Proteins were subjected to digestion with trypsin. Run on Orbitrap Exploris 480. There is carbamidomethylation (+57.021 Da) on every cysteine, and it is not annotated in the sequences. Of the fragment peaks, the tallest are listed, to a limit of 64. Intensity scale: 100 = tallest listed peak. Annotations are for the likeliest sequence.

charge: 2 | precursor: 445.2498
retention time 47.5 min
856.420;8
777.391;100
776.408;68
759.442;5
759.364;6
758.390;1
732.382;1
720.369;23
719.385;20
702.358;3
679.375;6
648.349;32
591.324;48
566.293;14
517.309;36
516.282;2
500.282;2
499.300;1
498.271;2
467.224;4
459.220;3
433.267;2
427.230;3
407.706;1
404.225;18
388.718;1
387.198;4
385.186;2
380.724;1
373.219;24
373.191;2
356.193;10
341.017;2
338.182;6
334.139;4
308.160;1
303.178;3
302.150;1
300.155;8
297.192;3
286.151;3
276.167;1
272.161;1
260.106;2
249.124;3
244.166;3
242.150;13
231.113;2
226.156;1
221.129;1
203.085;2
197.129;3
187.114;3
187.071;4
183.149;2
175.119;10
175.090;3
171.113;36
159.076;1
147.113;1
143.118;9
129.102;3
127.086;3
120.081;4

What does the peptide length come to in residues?
Peptide length = 8 residues.

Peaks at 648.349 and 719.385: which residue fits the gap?
The two peaks differ by 71.036; this matches alanine (A), residue mass 71.037.

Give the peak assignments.
* 175.12 = y1 +R
* 303.18 = y2 +Q
* 404.23 = y3 +T
* 517.31 = y4 +L
* 648.35 = y5 +M
* 719.39 = y6 +A
* 776.41 = y7 +G
* 171.11 = b2 +LG
* 242.15 = b3 +A
* 373.19 = b4 +M
* 286.15 = y2-NH3
* 387.20 = y3-NH3
* 499.30 = y4-H2O
* 500.28 = y4-NH3
* 702.36 = y6-NH3
* 758.39 = y7-H2O
* 143.12 = a2
* 175.09 = internal-AM-CO
* 203.09 = internal-AM
* 260.11 = internal-GAM

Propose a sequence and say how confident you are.
LGAMLTQR (almost certain, 99%)

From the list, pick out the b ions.
b2, b3 and b4.